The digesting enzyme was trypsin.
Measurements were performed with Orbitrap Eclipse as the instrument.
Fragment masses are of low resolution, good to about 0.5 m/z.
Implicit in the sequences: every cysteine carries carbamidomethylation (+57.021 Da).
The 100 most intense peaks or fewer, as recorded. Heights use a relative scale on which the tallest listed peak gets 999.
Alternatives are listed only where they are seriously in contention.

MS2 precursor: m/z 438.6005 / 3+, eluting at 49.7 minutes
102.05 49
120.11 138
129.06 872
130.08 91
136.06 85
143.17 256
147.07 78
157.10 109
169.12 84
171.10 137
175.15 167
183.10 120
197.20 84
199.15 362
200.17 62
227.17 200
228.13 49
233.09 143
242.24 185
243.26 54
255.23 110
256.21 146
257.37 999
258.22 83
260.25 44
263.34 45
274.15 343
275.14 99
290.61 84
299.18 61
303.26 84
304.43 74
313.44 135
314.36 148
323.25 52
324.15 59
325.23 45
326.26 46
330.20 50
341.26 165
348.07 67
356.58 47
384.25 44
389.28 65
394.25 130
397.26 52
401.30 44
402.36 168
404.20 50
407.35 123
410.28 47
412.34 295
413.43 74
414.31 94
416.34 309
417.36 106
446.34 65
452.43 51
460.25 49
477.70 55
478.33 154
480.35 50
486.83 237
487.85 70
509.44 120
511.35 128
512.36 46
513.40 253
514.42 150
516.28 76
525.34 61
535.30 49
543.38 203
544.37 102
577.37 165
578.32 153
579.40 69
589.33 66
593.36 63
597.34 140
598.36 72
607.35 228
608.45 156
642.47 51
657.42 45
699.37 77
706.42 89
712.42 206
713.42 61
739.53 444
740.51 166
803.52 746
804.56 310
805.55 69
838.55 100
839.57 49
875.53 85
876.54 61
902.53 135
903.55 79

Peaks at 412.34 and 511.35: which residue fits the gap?
Gap: 99.01 | Match: valine (V) | Residue mass: 99.07

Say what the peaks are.
y1-H2O at 129.06; a2 at 143.17; y1 at 147.07; b2 at 171.10; y2-H2O at 242.24; a3 or b5(2+) at 256.21; y2 at 260.25; y3-H2O at 389.28; y7(2+) at 402.36; y3 at 407.35; b4 at 412.34; b4 M+1 at 413.43; y4-H2O at 460.25; y4 at 478.33; b5 at 511.35; b5 M+1 at 512.36; y5-H2O at 589.33; y5 at 607.35; y6 at 706.42; y7 at 803.52; y7 M+1 at 804.56; y8 at 902.53; y8 M+1 at 903.55

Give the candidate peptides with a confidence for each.
VAIKVPVEAM(ox)LK
Estimated confidence: near certain
Lower-ranked matches: none